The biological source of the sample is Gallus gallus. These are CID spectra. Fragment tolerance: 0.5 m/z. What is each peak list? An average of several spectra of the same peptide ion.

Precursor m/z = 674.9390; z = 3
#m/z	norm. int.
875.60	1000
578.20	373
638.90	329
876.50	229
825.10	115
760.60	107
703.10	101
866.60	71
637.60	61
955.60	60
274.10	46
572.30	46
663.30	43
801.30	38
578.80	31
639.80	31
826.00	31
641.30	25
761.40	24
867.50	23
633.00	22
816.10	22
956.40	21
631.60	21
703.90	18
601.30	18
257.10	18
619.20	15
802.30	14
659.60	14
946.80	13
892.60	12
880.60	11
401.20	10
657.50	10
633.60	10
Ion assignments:
274.10,b2+
578.20,y14-H2O+++
641.30,y5+
703.10,y11++
760.60,y12++
801.30,y6+
802.30,y6+ 13C
825.10,y13++
875.60,y14++
955.60,y15++
Top hit: LC(+57.02)TEDSKDC(+57.02)LC(+57.02)C(+57.02)YNGK
Reliability: confident
Could also be: none
Modifications: carbamidomethylation on C2, carbamidomethylation on C9, carbamidomethylation on C11 and carbamidomethylation on C12
Theoretical neutral mass: 2021.7951 Da
Cleavages seen: 7 of 15
Organism: Gallus gallus
Residues the ladder does not order: S6-L10, C12-K16